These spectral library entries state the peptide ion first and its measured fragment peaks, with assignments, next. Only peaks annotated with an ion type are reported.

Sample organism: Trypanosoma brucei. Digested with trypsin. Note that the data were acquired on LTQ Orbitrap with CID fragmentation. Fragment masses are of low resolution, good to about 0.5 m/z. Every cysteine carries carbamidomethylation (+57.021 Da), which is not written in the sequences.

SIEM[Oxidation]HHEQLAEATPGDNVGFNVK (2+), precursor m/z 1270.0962
564.4	10	y5
723.3	8	a6
777.6	34	y7
778.4	14	y7 iso1
1008.6	7	b8
1046.5	100	y10
1047.7	25	y10 iso1
1121.6	26	b9
1147.7	39	y11
1192.6	16	b10
1197.3	24	b22^2+
1218.7	17	y12
1321.8	18	b11
1329.8	9	y13-18
1347.5	42	y13
1392.5	36	b12
1393.5	9	b12 iso1
1400.6	10	y14-18
1475.6	51	b13-18
1493.5	28	b13
1744.7	13	b16-18
1762.6	45	b16
1789.0	15	y17
1975.8	14	b18
1976.9	8	b18 iso1
Chance of being right: 99%